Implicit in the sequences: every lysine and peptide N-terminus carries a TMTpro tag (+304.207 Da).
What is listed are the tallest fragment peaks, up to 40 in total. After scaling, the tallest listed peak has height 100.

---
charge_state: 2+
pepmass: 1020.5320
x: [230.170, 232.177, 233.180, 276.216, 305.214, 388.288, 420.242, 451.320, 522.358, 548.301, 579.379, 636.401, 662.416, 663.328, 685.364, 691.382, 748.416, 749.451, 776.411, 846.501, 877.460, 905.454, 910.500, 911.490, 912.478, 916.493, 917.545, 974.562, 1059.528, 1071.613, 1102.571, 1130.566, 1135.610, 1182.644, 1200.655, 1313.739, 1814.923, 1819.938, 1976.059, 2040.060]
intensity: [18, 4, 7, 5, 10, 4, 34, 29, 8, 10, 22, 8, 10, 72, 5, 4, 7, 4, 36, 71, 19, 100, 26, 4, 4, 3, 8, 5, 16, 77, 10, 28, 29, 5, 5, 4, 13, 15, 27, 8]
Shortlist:
- DQDLEPGAPSM(ox)GAK	very strong, 99%
Modifications: oxidation on M11 | Molecular formula: C74[13C]14H144N18[15N]4O30S | Error: +0.2 ppm | Share of listed intensity explained: 83% | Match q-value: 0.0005 | Protein: Bifunctional glutamate/proline--tRNA ligase (EPRS1, P07814) | Taxon: Homo sapiens | Order taken from the database: P6-G7, P9-M11
Fragment matches:
| m/z | ion |
|---|---|
| 905.454 | b5 |
| 1071.613 | y9-CH4SO |
| 663.328 | b3 |
| 846.501 | y6-CH4SO |
| 776.411 | b4 |
| 420.242 | b1 |
| 1135.610 | y9 |
| 451.320 | y1 |
| 1130.566 | b8 |
| 910.500 | y6 |
| 579.379 | y3 |
| 877.460 | a5 |
| 1059.528 | b7 |
| 662.416 | y4-CH4SO |
| 305.214 | tag ion |
| 548.301 | b2 |
| 1102.571 | a8 |
| 522.358 | y2 |
| 2040.060 | precursor |
| 748.416 | a4 |
| 974.562 | y8-CH4SO |
| 1200.655 | y10-CH4SO |
| 749.451 | y5-CH4SO |
| 1313.739 | y11-CH4SO |

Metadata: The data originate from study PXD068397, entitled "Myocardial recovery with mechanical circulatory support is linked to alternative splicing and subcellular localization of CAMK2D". Sampled organism(s): Homo sapiens. For digestion, trypsin was used. Data were collected on Q Exactive HF-X. Fragment m/z values are singly charged equivalents where a charge could be assigned, and as recorded otherwise.